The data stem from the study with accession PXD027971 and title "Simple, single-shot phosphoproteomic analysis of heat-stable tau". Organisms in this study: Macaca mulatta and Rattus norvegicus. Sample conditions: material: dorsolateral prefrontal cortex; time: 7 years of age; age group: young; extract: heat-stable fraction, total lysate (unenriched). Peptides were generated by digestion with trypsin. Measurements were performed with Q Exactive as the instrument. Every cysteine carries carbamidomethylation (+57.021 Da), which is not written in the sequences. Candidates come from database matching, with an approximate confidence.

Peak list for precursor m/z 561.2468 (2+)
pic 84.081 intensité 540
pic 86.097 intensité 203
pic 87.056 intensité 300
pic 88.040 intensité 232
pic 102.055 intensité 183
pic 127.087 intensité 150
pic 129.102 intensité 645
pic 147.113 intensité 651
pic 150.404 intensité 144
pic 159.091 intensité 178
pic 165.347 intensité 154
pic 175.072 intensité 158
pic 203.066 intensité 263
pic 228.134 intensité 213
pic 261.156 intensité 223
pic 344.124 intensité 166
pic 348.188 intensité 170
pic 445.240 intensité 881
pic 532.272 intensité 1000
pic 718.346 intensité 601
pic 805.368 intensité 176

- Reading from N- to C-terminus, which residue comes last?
  Lysine, written K.

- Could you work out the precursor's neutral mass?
  Subtract 1.00728 from the m/z and multiply the result by 2: 1120.479 Da.

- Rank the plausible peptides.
  DSNSWSPSNK
Conf.: very strong

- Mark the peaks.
  Imm-K-17	84.081
Imm-N	87.056
a1	88.040
y1-18	129.102
y1	147.113
Imm-W	159.091
a2	175.072
b2	203.066
y2	261.156
y3	348.188
y4	445.240
y5	532.272
y6	718.346